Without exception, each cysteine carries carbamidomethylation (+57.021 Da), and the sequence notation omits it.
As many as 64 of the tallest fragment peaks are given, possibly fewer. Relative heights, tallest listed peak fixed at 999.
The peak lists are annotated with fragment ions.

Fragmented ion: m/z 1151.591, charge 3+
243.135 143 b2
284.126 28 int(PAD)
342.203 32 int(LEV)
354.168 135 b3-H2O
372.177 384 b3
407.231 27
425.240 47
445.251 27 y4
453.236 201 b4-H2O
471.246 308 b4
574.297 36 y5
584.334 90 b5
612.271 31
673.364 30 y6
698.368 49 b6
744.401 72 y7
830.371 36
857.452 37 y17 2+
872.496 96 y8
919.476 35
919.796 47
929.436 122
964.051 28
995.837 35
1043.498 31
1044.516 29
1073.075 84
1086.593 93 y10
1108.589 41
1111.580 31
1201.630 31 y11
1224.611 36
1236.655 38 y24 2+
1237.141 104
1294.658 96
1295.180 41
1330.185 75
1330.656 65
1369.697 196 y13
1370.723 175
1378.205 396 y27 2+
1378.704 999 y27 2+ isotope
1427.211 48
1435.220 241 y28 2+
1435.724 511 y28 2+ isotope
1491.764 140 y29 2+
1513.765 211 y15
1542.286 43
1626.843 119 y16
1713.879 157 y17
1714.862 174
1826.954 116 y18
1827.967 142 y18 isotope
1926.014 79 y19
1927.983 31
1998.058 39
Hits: {"ELEVINPADEQAFAVISLGSPADVDKAVEAAQR": "confident"}
Modified residues: none; Chemical formula: C150H242N40O53; Explained intensity: 77%; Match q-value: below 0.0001; Order taken from the database: E1-L2, P7-D9, E10-A14, G19-S20, P21-A22, V24-D25, A30-R33

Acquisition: Proteolysis: trypsin. The spectra were recorded on Q Exactive.